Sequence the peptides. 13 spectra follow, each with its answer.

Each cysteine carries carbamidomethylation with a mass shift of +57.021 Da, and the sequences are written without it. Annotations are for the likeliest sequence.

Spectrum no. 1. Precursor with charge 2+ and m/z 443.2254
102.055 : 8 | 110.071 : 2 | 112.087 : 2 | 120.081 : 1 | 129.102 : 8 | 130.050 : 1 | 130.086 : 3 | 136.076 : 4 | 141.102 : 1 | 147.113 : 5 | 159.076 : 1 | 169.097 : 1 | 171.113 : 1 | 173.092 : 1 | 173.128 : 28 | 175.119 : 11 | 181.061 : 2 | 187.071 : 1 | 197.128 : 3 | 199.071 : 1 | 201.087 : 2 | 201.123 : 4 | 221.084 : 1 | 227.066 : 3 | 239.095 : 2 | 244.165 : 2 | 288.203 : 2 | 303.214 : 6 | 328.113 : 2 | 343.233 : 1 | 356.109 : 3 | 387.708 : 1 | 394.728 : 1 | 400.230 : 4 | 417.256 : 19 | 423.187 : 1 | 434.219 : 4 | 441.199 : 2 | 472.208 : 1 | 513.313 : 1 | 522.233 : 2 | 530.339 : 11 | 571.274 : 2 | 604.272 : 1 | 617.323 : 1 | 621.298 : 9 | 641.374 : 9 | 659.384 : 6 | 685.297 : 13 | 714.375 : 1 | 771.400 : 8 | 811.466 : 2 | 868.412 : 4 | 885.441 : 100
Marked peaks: {"y1 +R": 175.119, "y2 +K": 303.214, "y3 +N": 417.256, "y4 +I": 530.339, "y5 +E": 659.384, "y6 2+ +D": 387.708, "b2 +[-17.0265]-QD": 227.066, "b3 +E": 356.109, "y3-NH3": 400.230, "y4-NH3": 513.313, "y5-H2O": 641.374, "a2": 199.071, "a3": 328.113, "precursor-H2O 2+": 434.219, "precursor": 885.441, "immonium E": 102.055, "immonium R-NH3": 112.087}
Best match: [-17.0265]-QDEINKR [0.99]
Molecular formula: C36H60N12O14 | Bonds covered: 6 of 6 | From protein: Sodium channel modifier 1 (LOC104225585, A0A1U7WEQ3) | Position in protein: 82-88

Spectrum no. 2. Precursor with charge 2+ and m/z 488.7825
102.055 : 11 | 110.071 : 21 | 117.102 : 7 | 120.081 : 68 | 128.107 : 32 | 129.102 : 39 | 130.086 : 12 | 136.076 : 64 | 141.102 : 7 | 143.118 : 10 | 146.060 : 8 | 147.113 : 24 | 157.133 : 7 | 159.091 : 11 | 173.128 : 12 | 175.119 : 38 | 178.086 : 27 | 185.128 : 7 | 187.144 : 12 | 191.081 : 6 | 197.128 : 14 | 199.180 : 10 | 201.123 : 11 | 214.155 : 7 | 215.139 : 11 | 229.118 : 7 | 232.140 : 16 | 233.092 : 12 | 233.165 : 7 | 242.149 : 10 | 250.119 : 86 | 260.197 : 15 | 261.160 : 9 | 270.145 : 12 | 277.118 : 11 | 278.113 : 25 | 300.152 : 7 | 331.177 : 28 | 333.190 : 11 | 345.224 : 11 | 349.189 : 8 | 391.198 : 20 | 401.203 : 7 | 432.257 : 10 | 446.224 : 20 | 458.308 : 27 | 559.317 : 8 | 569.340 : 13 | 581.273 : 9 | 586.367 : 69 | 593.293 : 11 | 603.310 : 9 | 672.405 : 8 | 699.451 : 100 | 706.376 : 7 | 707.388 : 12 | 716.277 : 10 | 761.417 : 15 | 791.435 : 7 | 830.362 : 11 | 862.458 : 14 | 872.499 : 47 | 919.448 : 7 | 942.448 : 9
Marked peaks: {"y1 +R": 175.119, "y2 +G": 232.140, "y3 +L": 345.224, "y4 +L": 458.308, "y5 +Q": 586.367, "y6 +L": 699.451, "b2 +NY": 278.113, "b3 +L": 391.198, "y5-NH3": 569.340, "a2": 250.119, "immonium Y": 136.076}
Best match: NYLQLLGR [0.99]
Molecular formula: C44H73N13O12 | Bonds covered: 6 of 7

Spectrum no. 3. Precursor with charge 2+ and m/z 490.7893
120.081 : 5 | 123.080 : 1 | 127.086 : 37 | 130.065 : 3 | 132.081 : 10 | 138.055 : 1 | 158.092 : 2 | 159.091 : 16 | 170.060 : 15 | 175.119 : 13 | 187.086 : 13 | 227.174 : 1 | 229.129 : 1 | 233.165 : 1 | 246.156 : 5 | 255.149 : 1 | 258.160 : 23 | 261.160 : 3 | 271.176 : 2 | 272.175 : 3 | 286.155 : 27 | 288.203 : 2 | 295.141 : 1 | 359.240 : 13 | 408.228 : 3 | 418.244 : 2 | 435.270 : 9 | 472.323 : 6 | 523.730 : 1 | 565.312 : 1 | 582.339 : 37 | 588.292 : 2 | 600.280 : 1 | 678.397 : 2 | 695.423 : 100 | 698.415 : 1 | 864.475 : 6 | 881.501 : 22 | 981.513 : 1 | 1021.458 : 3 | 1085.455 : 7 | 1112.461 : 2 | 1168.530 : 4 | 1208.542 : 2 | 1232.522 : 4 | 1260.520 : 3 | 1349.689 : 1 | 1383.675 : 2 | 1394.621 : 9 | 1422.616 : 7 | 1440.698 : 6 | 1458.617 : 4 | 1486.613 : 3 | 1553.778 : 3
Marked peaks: {"y1 +R": 175.119, "y2 +L": 288.203, "y3 +F": 435.270, "y4 +F": 582.339, "y5 +L": 695.423, "y6 +W": 881.501, "b2 +VW": 286.155, "y1-NH3": 158.092, "y2-NH3": 271.176, "y3-NH3": 418.244, "y4-NH3": 565.312, "y5-NH3": 678.397, "y6-NH3": 864.475, "a2": 258.160, "int(LF-CO)": 233.165, "int(LF)": 261.160, "int(LFF)": 408.228, "immonium F": 120.081, "immonium W": 159.091}
Best match: VWLFFLR [0.99]
Molecular formula: C52H73N11O8 | Bonds covered: 6 of 6

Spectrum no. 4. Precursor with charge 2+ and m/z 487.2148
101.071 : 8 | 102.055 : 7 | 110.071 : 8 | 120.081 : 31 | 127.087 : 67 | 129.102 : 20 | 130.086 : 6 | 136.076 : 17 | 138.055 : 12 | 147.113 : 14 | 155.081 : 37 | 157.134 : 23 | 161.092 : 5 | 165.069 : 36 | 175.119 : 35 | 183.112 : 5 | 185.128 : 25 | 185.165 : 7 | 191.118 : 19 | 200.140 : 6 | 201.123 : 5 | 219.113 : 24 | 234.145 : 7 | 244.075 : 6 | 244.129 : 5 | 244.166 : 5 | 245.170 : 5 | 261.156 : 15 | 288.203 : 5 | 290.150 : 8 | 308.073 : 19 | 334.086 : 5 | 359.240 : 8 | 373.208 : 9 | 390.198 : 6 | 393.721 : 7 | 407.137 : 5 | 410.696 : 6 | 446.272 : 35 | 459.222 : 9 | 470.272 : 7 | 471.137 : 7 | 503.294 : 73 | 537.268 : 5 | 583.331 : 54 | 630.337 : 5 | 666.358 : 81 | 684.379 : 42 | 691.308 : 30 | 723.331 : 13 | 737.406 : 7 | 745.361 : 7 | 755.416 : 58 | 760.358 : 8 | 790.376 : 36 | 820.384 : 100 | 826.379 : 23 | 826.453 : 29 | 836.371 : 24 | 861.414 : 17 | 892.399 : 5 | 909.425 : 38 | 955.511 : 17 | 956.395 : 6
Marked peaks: {"y1 +R": 175.119, "y2 +I": 288.203, "y3 +A": 359.240, "y4 +S": 446.272, "y5 +G": 503.294, "y6 +Y": 666.358, "b2 +M[+15.9949]C": 308.073, "b3 +Y": 471.137, "b2-CH4SO": 244.075, "b3-CH4SO": 407.137, "immonium Y": 136.076}
Best match: M[+15.9949]CYGSAIR [0.99]
Molecular formula: C39H64N12O13S2 | Bonds covered: 6 of 7

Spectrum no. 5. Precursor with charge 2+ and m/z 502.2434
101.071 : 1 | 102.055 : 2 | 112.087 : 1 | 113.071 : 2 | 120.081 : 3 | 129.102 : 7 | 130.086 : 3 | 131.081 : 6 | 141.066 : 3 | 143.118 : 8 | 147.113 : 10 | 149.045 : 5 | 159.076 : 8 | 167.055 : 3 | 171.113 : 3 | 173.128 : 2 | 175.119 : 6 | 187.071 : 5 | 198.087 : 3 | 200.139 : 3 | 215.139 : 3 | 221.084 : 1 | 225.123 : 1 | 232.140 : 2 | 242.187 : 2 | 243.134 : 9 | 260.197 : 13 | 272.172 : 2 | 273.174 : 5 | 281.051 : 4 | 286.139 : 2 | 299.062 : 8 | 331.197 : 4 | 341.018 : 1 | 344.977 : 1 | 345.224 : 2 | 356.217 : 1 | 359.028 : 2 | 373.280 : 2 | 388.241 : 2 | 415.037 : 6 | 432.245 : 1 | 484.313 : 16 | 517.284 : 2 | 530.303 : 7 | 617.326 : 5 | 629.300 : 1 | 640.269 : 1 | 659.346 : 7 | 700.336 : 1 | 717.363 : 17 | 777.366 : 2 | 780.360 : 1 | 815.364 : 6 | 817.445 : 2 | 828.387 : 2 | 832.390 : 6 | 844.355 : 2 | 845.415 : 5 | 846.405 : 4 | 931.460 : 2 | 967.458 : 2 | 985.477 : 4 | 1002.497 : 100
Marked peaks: {"y1 +R": 175.119, "y2 +G": 232.140, "y3 +L": 345.224, "y5 +GQ": 530.303, "y6 +E": 659.346, "y8 +GE": 845.415, "b2 +GT": 159.076, "y8-NH3": 828.387, "b2-H2O": 141.066, "b3-H2O": 198.087, "a2": 131.081, "immonium Q": 101.071, "immonium E": 102.055, "immonium R-NH3": 112.087}
Best match: GTGEEGQLGR [0.90]
Molecular formula: C39H66N14O17 | Bonds covered: 6 of 9

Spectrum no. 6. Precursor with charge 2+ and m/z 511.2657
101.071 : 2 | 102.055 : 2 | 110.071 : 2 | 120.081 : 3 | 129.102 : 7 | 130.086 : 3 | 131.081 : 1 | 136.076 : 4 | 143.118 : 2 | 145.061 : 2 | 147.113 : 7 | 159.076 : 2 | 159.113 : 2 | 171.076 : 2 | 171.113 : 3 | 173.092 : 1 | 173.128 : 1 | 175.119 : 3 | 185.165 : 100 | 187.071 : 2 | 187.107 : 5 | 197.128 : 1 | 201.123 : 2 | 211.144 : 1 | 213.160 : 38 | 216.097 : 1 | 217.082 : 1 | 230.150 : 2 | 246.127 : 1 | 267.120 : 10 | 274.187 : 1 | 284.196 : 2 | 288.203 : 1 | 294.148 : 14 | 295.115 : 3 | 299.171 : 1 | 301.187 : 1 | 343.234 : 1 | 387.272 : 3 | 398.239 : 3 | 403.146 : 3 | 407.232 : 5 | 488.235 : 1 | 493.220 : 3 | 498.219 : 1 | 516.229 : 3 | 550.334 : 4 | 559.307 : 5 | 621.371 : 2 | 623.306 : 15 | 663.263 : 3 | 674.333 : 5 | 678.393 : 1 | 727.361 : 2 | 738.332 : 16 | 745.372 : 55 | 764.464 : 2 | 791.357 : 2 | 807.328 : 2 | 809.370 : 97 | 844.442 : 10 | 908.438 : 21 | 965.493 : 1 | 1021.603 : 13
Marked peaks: {"y1 +K": 147.113, "y2 +M[+15.9949]": 294.148, "y3 +I": 407.232, "y5 +SE": 623.306, "y6 +D": 738.332, "y7 +A": 809.370, "y8 +V": 908.438, "b2 +IV": 213.160, "b3 +A": 284.196, "y1-H2O": 129.102, "y1-NH3": 130.086, "y2-CH4SO": 230.150, "y3-CH4SO": 343.234, "y5-CH4SO": 559.307, "y6-CH4SO": 674.333, "y7-CH4SO": 745.372, "y7-H2O": 791.357, "y8-CH4SO": 844.442, "a2": 185.165, "int(VA-CO)": 143.118, "int(AD-CO)": 159.076, "int(VA)": 171.113, "int(AD)": 187.071, "int(SE)": 217.082, "int(ADSE)": 403.146, "immonium E": 102.055}
Best match: IVADSEIM[+15.9949]K [0.99]
Molecular formula: C43H76N10O16S | Bonds covered: 7 of 8

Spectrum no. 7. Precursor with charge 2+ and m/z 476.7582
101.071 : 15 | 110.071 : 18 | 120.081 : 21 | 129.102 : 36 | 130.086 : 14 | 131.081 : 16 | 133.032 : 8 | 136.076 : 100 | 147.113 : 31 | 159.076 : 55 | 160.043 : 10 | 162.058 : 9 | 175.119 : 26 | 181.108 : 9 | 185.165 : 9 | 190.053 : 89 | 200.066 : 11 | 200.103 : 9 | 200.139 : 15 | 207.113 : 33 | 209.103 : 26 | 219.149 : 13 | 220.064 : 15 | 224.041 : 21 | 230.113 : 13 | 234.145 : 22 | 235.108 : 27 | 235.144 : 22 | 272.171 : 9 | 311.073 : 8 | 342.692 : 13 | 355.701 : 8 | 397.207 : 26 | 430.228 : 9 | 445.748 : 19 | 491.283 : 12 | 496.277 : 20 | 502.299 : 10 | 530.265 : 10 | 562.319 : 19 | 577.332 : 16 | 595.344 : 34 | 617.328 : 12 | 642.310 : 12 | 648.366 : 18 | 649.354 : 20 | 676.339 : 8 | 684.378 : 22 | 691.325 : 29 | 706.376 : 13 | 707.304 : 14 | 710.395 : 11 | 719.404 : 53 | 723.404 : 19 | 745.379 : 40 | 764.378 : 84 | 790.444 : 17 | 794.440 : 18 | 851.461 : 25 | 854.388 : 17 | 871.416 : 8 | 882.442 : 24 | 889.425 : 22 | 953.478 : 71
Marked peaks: {"y1 +K": 147.113, "y2 +S": 234.145, "y3 +Y": 397.207, "y4 +V": 496.277, "y5 +V": 595.344, "y6 +Q": 723.404, "y7 +A": 794.440, "y8 +G": 851.461, "b2 +TG": 159.076, "b3 +A": 230.113, "y1-H2O": 129.102, "y1-NH3": 130.086, "y5-H2O": 577.332, "y6-NH3": 706.376, "a2": 131.081, "immonium Q": 101.071, "immonium Y": 136.076}
Best match: TGAQVVYSK [0.99]
Molecular formula: C42H69N11O14 | Bonds covered: 8 of 8

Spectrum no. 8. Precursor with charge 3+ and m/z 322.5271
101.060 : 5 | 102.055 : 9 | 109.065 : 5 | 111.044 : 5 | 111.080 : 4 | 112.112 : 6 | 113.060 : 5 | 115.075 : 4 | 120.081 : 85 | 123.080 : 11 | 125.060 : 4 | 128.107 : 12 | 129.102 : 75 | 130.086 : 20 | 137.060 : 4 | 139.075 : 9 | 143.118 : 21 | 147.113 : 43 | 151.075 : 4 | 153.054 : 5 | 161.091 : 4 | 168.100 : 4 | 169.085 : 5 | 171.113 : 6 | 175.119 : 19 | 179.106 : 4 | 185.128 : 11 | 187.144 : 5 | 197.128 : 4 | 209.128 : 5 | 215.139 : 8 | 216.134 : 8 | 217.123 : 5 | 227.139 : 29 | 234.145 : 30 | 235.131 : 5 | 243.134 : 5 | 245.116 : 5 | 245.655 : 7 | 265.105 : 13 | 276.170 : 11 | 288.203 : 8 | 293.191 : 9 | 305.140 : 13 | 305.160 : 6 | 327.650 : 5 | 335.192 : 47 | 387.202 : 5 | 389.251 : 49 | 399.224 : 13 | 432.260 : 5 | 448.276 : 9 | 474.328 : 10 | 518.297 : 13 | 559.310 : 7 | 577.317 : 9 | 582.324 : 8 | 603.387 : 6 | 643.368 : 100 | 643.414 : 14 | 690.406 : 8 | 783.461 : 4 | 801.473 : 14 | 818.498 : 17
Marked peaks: {"y1 +K": 147.113, "y2 +S": 234.145, "y3 +T": 335.192, "y3 2+": 168.100, "y4 +L": 448.276, "y5 +E": 577.317, "y6 +I": 690.406, "y7 +K": 818.498, "b2 +FK": 276.170, "b3 +I": 389.251, "b4 +E": 518.297, "y1-H2O": 129.102, "y1-NH3": 130.086, "y2-H2O": 216.134, "y2-NH3 2+": 109.065, "y5-H2O": 559.310, "y7-NH3": 801.473, "int(LT-CO)": 187.144, "int(LT-H2O)": 197.128, "int(LT)": 215.139, "int(IE)": 243.134, "immonium E": 102.055, "immonium F": 120.081}
Best match: FKIELTSK [0.99]
Molecular formula: C45H76N10O13 | Bonds covered: 7 of 7

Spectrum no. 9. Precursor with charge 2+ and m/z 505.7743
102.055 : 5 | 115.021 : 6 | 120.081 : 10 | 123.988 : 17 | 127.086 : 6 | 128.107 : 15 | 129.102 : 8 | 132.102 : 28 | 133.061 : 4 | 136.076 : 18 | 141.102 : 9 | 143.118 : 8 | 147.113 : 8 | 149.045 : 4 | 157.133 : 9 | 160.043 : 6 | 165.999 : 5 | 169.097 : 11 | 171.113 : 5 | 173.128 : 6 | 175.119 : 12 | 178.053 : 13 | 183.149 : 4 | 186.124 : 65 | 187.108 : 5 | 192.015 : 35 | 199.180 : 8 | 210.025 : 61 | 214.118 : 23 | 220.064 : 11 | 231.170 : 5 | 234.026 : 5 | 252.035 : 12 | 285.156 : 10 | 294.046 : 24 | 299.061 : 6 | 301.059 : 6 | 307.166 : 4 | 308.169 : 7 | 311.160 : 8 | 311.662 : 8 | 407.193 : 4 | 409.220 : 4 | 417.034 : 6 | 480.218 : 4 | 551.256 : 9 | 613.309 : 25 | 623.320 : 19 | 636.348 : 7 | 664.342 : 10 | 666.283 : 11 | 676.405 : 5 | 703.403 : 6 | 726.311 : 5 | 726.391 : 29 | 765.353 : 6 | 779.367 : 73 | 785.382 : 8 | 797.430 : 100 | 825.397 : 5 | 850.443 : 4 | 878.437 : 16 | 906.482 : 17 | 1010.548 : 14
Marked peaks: {"y1 +R": 175.119, "y4 +YQF": 613.309, "y5 +L": 726.391, "y6 +A": 797.430, "b2 +NV": 214.118, "b3 +A": 285.156, "a2": 186.124, "precursor": 1010.548, "immonium F": 120.081, "immonium Y": 136.076}
Best match: NVALYQFR [0.95]
Molecular formula: C47H71N13O12 | Bonds covered: 4 of 7

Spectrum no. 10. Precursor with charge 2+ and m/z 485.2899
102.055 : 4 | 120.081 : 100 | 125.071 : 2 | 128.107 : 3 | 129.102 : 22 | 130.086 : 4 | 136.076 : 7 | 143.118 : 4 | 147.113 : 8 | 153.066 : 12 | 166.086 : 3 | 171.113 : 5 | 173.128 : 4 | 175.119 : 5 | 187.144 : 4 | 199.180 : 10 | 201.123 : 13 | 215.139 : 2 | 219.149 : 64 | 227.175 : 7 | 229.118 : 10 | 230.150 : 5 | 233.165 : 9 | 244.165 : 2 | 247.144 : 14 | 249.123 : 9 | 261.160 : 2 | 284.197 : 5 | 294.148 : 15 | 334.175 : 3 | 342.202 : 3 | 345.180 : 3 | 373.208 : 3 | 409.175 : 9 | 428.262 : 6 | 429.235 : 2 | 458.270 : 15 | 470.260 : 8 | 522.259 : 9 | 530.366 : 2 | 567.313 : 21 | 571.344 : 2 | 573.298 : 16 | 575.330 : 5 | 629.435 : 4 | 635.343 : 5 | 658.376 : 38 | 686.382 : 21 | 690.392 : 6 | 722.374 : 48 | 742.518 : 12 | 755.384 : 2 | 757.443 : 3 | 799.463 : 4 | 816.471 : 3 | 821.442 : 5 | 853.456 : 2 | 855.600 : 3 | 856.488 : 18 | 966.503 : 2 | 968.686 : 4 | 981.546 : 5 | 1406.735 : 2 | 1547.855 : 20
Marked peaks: {"y1 +R": 175.119, "y4 +SPV": 458.270, "y5 +D": 573.298, "y6 +L": 686.382, "y7 +I": 799.463, "y8 +G": 856.488, "b2 +IG": 171.113, "b3 +I": 284.197, "a2": 143.118}
Best match: IGILDSPVR [0.90]
Molecular formula: C43H76N12O13 | Bonds covered: 6 of 8

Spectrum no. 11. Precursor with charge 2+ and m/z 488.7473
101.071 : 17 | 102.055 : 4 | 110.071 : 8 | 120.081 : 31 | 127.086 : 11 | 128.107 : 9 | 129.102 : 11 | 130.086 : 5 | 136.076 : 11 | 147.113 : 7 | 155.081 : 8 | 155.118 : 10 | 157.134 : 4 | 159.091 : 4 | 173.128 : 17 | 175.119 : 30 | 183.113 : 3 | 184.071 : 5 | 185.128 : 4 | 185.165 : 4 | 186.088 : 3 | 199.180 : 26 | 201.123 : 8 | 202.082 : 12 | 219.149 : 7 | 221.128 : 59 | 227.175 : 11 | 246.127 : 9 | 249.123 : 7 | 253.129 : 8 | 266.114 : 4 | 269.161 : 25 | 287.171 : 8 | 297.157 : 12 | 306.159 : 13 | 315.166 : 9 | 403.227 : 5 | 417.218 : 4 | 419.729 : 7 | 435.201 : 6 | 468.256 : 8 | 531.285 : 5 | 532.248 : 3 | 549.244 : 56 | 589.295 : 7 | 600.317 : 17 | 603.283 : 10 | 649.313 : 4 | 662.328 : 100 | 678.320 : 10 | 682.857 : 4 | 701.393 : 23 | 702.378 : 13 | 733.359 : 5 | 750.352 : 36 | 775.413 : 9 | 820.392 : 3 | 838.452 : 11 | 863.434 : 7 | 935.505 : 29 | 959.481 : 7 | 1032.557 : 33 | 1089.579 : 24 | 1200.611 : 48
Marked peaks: {"y1 +R": 175.119, "y2 +M": 306.159, "y3 +E": 435.201, "y4 +N": 549.244, "y5 +I": 662.328, "y6 +I": 775.413, "b3 +GGS": 202.082, "b4 +I": 315.166, "b3-H2O": 184.071, "b4-H2O": 297.157, "a4": 287.171, "immonium E": 102.055}
Best match: GGSIINEMR [0.99]
Molecular formula: C39H69N13O14S | Bonds covered: 6 of 8

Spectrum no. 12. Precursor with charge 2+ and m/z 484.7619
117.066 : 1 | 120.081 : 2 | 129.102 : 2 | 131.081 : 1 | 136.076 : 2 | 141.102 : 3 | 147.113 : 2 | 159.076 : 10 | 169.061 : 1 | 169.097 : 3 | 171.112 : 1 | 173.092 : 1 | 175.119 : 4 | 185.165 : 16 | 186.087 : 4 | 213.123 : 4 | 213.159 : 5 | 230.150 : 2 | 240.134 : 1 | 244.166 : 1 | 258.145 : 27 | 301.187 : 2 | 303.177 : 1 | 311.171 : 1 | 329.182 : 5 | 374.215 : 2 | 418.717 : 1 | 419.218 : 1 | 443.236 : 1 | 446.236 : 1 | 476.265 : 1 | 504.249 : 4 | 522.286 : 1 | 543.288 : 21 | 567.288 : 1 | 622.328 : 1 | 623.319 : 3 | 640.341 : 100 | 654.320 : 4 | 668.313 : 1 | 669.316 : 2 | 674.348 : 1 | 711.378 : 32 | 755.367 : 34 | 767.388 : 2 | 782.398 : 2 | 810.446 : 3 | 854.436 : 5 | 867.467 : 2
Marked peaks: {"y1 +R": 175.119, "y4 +AAE": 446.236, "y5 +P": 543.288, "y6 +P": 640.341, "y7 +A": 711.378, "y8 +V": 810.446, "y9 +G": 867.467, "b2 +TG": 159.076, "b3 +V": 258.145, "b4 +A": 329.182, "y6-H2O": 622.328, "y6-NH3": 623.319, "b3-H2O": 240.134, "b4-H2O": 311.171, "a2": 131.081, "a3": 230.150, "a4": 301.187, "int(AP-CO)": 141.102, "int(AP)": 169.097, "int(VA)": 171.112}
Best match: TGVAPPAAER [0.99]
Molecular formula: C41H69N13O14 | Bonds covered: 7 of 9

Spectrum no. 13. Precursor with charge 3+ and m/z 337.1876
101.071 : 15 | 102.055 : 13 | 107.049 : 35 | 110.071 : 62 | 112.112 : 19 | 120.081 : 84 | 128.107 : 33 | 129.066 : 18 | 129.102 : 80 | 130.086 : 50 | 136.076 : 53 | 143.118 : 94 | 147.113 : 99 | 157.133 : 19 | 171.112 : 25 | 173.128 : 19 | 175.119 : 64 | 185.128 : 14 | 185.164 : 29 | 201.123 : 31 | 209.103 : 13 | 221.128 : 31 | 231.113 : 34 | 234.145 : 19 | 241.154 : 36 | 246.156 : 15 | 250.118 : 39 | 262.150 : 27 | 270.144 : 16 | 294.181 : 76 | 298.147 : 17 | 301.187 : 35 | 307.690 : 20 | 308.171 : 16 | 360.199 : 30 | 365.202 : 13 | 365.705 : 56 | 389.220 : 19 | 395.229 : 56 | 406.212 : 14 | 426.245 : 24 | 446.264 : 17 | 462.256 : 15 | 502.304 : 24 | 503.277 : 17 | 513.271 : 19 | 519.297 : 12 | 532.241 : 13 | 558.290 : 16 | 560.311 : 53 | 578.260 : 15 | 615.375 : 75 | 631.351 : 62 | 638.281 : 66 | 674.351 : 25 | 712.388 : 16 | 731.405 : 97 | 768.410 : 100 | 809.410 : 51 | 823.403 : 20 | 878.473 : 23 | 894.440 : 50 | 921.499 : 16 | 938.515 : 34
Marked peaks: {"y1 +R": 175.119, "y2 +A": 246.156, "y3 +N": 360.199, "y5 +SL": 560.311, "y6 +A": 631.351, "y7 +H": 768.410, "y9 +GI": 938.515, "b2 +AG": 129.066, "a2": 101.071, "int(GIH)": 308.171, "immonium H": 110.071}
Best match: AGIHASLNAR [0.90]
Molecular formula: C42H72N16O13 | Bonds covered: 8 of 9

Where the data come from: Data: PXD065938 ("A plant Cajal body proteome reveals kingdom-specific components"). Species sampled: Nicotiana benthamiana. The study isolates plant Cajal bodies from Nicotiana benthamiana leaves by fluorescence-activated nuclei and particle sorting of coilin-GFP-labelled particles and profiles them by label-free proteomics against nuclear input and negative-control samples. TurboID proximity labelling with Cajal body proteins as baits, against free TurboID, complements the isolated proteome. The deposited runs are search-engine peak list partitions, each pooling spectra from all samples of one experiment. The protein sample was treated with trypsin for digestion. Processing: isotope clusters collapsed and converted to charge 1; other peaks left as measured.